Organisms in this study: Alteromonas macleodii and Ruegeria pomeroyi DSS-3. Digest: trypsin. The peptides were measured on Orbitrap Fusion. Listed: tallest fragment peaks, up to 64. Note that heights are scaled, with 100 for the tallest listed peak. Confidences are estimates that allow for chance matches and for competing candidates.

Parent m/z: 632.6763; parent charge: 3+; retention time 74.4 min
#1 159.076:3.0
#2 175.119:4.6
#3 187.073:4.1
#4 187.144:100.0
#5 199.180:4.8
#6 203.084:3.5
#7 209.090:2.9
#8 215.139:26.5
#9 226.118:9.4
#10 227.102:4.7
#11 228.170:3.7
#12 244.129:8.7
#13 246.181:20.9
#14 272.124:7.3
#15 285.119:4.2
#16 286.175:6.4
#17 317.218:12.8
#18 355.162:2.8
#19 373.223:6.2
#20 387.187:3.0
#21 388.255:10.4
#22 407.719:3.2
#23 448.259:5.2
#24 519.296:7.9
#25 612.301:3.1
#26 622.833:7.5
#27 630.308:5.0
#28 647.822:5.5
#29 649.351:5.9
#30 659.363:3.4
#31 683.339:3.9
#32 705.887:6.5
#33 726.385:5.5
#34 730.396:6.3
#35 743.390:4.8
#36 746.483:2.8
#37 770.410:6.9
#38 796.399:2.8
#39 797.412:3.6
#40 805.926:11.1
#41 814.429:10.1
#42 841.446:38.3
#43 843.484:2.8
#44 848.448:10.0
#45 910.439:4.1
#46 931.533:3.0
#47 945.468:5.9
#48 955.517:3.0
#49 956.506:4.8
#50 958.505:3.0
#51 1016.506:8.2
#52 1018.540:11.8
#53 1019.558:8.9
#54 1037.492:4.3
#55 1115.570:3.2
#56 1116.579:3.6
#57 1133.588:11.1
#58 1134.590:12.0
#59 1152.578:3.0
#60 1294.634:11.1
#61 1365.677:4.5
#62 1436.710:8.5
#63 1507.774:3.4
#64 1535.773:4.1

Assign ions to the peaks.
246.181	y2
317.218	y3
388.255	y4
956.506	y9
649.351	y12²⁺
705.887	y13²⁺
770.410	y14²⁺
805.926	y15²⁺
841.446	y16²⁺
215.139	b2
286.175	b3
228.170	y2-H2O
797.412	y15-NH3²⁺
1019.558	b10-H2O
187.144	a2
159.076	int. DA-CO
187.073	int. DA
209.090	int. PE-H2O
227.102	int. PE
272.124	int. AAE
355.162	int. PEQ

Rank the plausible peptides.
- TIAAEINARPEQVDAAVK, 99%
Probable co-eluting peptide: KDSGELIAMAVK (2+, m/z 631.34): b2 244.129, y4 448.259, y5 519.296, b6 630.308, b7 743.390, b8 814.429, y9 931.533, b9 945.468, b10 1016.506, b11 1115.570, y11 1133.588